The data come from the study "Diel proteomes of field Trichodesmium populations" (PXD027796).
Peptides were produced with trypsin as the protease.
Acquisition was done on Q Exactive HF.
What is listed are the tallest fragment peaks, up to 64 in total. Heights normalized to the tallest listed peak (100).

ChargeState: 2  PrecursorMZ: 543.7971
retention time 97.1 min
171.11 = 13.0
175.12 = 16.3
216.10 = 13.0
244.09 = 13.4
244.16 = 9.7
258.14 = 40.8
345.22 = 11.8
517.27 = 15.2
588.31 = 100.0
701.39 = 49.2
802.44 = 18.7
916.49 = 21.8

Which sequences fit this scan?
GINTLAD(cam)AVR (90%)

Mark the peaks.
[(588.31, "y5"), (701.39, "y6"), (802.44, "y7"), (175.12, "y1"), (517.27, "y4"), (244.09, "AD(cam) internal"), (216.10, "NT internal"), (171.11, "b2"), (345.22, "y3")]